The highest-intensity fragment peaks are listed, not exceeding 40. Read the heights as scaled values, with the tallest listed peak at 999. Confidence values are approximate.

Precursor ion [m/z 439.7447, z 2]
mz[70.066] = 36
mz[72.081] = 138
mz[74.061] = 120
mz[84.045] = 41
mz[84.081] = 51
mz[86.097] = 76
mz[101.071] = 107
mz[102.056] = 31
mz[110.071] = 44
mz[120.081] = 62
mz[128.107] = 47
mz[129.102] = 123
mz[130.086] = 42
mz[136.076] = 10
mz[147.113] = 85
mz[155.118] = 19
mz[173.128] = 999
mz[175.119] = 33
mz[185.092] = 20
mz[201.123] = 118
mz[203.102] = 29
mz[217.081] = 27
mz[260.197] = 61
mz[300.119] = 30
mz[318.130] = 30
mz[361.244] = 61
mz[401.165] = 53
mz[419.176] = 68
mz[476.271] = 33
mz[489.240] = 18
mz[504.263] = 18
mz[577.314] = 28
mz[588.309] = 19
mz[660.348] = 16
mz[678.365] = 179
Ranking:
  TVTTDTLK (very high, 99%)
Modifications: none
Elemental formula: C37H67N9O15
Theoretical neutral mass: 877.4757 Da
Matched intensity: 81%
Bonds covered: 6 of 7
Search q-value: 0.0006
Measured neutral mass: 877.475 Da
What each peak is:
| m/z | ion |
|---|---|
| 147.113 | y1 |
| 260.197 | y2 |
| 361.244 | y3 |
| 476.271 | y4 |
| 577.314 | y5 |
| 678.365 | y6 |
| 201.123 | b2 |
| 129.102 | y1-H2O |
| 130.086 | y1-NH3 |
| 74.061 | a1 |
| 173.128 | a2 |
| 185.092 | int. TT-H2O |
| 203.102 | int. TT |
| 217.081 | int. TD |
| 300.119 | int. TTD-H2O |
| 318.130 | int. TTD |
| 419.176 | int. TTDT |
| 72.081 | imm V |
| 84.081 | imm K-NH3 |
| 86.097 | imm L/I |

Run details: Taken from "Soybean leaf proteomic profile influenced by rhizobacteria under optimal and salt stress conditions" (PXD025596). organism=Glycine max. Recorded for this sample: material: leaf; setting: growth chamber, vermiculite; time: 28 days after planting. Proteins were digested with trypsin. The measurements were made on Q Exactive HF.